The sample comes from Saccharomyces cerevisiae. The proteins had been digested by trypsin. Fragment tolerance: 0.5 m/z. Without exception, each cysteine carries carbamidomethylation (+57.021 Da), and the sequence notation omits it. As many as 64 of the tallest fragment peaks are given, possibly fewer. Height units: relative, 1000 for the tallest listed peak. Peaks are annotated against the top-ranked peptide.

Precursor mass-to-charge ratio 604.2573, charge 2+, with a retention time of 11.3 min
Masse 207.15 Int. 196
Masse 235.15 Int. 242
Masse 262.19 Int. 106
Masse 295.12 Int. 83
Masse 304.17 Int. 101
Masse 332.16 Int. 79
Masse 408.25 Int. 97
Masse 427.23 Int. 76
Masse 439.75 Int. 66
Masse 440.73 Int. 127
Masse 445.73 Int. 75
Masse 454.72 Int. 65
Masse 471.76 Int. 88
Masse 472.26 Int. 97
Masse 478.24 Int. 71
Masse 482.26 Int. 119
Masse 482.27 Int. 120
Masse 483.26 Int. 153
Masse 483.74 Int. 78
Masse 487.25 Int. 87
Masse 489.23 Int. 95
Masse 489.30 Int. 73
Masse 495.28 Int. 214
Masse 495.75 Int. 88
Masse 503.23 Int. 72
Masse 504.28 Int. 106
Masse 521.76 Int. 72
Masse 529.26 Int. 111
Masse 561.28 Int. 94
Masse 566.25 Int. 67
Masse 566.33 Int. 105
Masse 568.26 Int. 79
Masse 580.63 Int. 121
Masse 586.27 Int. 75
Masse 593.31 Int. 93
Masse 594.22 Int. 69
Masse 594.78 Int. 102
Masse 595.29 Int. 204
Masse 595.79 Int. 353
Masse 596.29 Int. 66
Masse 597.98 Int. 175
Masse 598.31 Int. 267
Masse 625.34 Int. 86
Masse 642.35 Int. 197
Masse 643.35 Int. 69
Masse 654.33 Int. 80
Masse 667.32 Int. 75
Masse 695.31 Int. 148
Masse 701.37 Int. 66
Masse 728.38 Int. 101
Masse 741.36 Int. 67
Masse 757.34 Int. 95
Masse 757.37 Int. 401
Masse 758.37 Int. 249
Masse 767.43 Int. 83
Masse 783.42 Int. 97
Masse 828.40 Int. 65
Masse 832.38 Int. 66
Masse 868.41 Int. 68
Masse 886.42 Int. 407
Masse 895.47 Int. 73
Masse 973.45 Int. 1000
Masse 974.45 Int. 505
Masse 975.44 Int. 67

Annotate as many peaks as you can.
y9 973.45
y8 886.42
y7 757.37
y7 isotope 758.37
b2 235.15
y5 495.28
precursor-H2O++ 595.29
y6 642.35
a2 207.15
b6-H2O 695.31
b5 566.33
b3-H2O or y3-NH3 304.17
y4 408.25
y9++ 487.25
y6-NH3 625.34
y6 isotope 643.35
y8-H2O 868.41

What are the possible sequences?
SFSEDFSSSSK (almost certain)

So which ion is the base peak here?
That peak, m/z 973.45, is y9: the last 9 residues (SEDFSSSSK), charge 1+.